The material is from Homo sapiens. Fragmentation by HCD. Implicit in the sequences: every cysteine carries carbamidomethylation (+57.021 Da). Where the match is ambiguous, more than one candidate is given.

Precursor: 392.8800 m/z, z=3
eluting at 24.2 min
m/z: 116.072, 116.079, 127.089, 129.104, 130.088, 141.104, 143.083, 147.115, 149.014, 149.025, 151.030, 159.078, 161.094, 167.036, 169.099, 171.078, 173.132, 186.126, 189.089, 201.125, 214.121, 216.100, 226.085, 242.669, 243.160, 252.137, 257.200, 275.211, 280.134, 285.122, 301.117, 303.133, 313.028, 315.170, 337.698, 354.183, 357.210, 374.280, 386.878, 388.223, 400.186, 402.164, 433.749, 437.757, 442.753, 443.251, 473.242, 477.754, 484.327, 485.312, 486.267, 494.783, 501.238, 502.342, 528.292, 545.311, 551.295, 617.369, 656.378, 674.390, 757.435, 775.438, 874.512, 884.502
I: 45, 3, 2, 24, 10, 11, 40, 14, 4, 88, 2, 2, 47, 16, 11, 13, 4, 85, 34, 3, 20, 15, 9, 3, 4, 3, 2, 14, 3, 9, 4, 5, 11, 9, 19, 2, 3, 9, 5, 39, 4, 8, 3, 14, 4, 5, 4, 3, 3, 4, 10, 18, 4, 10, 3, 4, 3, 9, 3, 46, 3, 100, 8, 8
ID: STNVTGDQVKK [99%]
Modifications: none
Chemical formula: C48H85N15O19
Calculated mass: 1175.6146 Da
Error: +3.0 ppm
Source protein: Fructose-1,6-bisphosphatase 1 (FBP1, P09467)
Position in protein: 63-73
Taxon: Homo sapiens
Precursor neutral mass: 1175.618 Da
Order not fixed by the main ion series: none
Peak identities: y(1) = 147.115; y(2) = 275.211; y(3) = 374.280; y(4) = 502.342; y(5) = 617.369; y(6) = 674.390; y(6)^2+ = 337.698; y(7) = 775.438; y(7)^2+ = 388.223; y(8) = 874.512; y(8)^2+ = 437.757; y(9)^2+ = 494.783; y(10)^2+ = 545.311; b(2) = 189.089; b(3) = 303.133; y(1)-18 = 129.104; y(1)-17 = 130.088; y(2)-18 = 257.200; y(4)-18 = 484.327; y(4)-17 = 485.312; y(4)-17^2+ = 243.160; y(6)-18 = 656.378; y(7)-18 = 757.435; y(9)-17^2+ = 486.267; b(2)-18 = 171.078; b(3)-18 = 285.122; a(2) = 161.094; prec-18^3+ = 386.878; internal TG = 159.078; internal VT-28 = 173.132; internal NV-28 = 186.126; internal VT = 201.125; internal NV = 214.121; internal TN = 216.100; internal GDQ = 301.117; internal TNV = 315.170; internal GDQV = 400.186; internal TGDQ = 402.164